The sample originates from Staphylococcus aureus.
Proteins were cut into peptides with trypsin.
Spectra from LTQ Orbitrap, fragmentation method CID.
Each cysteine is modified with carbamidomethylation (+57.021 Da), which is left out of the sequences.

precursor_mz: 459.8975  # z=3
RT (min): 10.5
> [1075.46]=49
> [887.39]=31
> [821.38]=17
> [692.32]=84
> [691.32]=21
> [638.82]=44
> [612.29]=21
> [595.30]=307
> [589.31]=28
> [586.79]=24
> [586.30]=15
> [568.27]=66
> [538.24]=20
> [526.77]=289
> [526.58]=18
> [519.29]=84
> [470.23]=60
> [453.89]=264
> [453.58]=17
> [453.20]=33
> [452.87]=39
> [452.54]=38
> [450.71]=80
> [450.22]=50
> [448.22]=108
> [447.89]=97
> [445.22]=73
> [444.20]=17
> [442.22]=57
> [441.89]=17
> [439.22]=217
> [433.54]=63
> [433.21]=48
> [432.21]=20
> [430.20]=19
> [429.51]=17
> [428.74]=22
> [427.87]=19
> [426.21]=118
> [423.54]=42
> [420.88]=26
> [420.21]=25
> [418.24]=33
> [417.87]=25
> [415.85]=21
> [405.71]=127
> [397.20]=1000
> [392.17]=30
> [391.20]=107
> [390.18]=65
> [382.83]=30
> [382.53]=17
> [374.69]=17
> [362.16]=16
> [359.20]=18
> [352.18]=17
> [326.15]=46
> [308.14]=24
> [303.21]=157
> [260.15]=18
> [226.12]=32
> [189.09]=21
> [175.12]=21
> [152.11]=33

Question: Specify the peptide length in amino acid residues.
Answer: The peptide is 11 residues long.

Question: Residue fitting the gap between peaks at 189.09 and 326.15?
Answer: Gap of 137.06 observed, consistent with residue mass 137.06 for histidine (H).

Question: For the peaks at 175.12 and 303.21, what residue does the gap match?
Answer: Taking the difference yields 128.09, in agreement with lysine (K), residue mass 128.09.

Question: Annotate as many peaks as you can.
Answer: 152.11 = y(2)++, 175.12 = y(1), 189.09 = b(2), 260.15 = y(4)++, 303.21 = y(2), 308.14 = b(3)-H2O, 326.15 = b(3), 397.20 = y(9)+++, 405.71 = y(6)++, 418.24 = y(3), 426.21 = y(10)+++, 430.20 = b(7)++, 453.89 = parent-H2O+++, 470.23 = y(7)++, 519.29 = y(4), 526.77 = y(8)++, 538.24 = b(9)++, 568.27 = b(5), 586.30 = y(9)-H2O++, 586.79 = y(9)-NH3++, 595.30 = y(9)++, 638.82 = y(10)++, 1075.46 = b(9)

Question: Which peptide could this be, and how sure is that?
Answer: {"TSHIEYQTDKR": 0.99}